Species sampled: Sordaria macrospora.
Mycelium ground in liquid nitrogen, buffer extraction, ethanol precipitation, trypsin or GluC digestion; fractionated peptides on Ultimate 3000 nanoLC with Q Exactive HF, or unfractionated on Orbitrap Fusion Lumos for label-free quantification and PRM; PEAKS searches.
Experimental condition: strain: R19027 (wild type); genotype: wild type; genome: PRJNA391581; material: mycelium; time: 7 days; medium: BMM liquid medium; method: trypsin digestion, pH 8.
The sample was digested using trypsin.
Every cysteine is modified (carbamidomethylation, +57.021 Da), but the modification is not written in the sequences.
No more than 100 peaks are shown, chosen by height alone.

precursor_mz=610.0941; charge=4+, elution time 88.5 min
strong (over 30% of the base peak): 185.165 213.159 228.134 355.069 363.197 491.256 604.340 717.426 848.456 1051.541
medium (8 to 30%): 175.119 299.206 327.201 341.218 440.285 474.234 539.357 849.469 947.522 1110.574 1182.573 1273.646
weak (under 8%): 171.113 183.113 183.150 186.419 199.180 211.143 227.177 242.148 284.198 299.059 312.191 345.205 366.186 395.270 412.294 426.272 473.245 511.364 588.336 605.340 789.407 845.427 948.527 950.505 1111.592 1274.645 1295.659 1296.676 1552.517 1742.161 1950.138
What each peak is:
  171.11 int VA
  175.12 y1
  183.15 int PL-CO
  185.17 a2
  199.18 int LI-CO
  211.14 int PL
  213.16 b2
  227.18 int LI
  228.13 int VAG
  242.15 int IQ
  284.20 b3
  312.19 int PLT
  327.20 int VAGV
  341.22 b4
  363.20 y3
  412.29 a5
  440.29 b5
  473.25 y4-H2O
  474.23 y4-NH3
  491.26 y4
  539.36 b6
  604.34 y5
  605.34 y5 M+1
  717.43 y6
  848.46 y7
  947.52 y8
  948.53 y8 M+1
  1273.65 y10
  1274.65 y10 M+1
First choice: LVAGVVPLTADKYYVMLIQSTR
Probability correct: 0.99
PTMs: none
Formula: C112H185N27O31S
Theoretical neutral mass: 2436.3451 Da
Intensity explained: 74%
Bond coverage: 13 of 21